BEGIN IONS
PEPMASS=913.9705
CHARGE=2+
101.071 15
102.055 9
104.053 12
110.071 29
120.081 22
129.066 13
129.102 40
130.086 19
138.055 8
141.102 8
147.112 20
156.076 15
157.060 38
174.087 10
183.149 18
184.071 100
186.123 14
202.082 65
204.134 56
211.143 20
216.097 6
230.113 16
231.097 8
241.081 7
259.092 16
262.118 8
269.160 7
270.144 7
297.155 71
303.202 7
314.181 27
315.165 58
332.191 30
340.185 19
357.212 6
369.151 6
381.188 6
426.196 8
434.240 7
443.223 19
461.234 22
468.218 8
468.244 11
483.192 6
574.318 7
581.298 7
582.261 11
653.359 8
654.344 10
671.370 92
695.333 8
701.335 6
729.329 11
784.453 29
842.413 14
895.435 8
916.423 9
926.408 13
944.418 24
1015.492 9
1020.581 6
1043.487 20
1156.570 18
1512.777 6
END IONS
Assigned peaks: 147.112 [y1], 204.134 [y2], 332.191 [y3], 461.234 [y4], 574.318 [y5], 671.370 [y6], 784.453 [y7], 1020.581 [y9], 1512.777 [y14], 202.082 [b2], 315.165 [b3], 944.418 [b9], 1043.487 [b10], 1156.570 [b11], 129.102 [y1-18], 130.086 [y1-17], 186.123 [y2-18], 314.181 [y3-18], 443.223 [y4-18], 653.359 [y6-18], 654.344 [y6-17], 184.071 [b2-18], 297.155 [b3-18], 926.408 [b9-18], 174.087 [a2], 916.423 [a9], 1015.492 [a10], 183.149 [internal-LP-28], 211.143 [internal-LP], 262.118 [internal-FN], 340.185 [internal-PLE], 369.151 [internal-SGSH], 381.188 [internal-GSHV], 468.244 [internal-PLEQ], 101.071 [Q immonium], 102.055 [E immonium], 110.071 [H immonium], 120.081 [F immonium]
Likeliest peptide: [+57.0215]-GSIFNSGSHVLPLEQGK (75%)
Observed mass: 1825.926 Da

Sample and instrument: Sample: Rattus norvegicus. Sample details: method: nanoLC-MS/MS, data-dependent acquisition, label-free. Proteins were subjected to digestion with trypsin.